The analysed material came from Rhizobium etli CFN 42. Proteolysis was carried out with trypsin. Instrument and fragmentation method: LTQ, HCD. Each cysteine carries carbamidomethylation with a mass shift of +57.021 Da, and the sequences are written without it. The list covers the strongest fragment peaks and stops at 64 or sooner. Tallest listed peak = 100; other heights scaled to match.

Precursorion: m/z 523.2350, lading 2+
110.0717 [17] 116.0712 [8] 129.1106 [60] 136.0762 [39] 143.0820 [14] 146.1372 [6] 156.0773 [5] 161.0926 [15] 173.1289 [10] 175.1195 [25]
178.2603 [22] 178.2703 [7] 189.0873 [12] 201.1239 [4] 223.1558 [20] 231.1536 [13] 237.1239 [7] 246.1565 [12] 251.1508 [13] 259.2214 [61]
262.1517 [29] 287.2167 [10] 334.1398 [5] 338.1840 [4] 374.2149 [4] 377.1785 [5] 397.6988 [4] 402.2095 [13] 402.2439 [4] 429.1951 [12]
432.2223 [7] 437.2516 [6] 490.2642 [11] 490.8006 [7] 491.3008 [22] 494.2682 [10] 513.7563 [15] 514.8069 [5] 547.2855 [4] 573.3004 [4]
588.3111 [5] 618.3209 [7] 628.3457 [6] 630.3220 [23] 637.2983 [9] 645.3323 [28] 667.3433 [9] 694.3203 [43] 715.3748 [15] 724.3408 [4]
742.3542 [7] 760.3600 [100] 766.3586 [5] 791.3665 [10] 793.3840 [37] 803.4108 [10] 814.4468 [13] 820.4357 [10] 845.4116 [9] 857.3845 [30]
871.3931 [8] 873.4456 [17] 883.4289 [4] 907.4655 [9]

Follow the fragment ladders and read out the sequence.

In neutral form, the 2+ precursor at m/z 523.2350 has a mass of 1044.455 Da.

y fragments, read from the C-terminus, starting with one water and one proton (19.018):
y1 175.1195: +156.1017 = R
y2 262.1517: +87.0322 = S
y3 377.1785: +115.0268 = D
y4 490.2642: +113.0857 = L/I
y5 637.2983: +147.0341 = M(+15.99)
y6 694.3203: +57.0220 = G
y7 857.3845: +163.0642 = Y
From the last y ion up to MH+: 188.08 = a gap, perhaps G + M, or S + T

Partial sequence: [188.08 Da]YGM[Oxidation]LDSR. Each L may be isoleucine.

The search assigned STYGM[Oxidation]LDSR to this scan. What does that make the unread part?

188.08: ST, 188.080 by calculation
The peptide's calculated mass is 1044.455 Da.

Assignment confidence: 99%
Labelled peaks: 136.0762 is Y immonium | 161.0926 is a2 | 175.1195 is y1 | 189.0873 is b2 | 237.1239 is y4-NH3^2 | 262.1517 is y2 | 334.1398 is b3-H2O | 377.1785 is y3 | 429.1951 is y7^2 | 490.2642 is y4 | 573.3004 is y5-CH4SO | 630.3220 is y6-CH4SO | 637.2983 is y5 | 694.3203 is y6 | 793.3840 is y7-CH4SO | 857.3845 is y7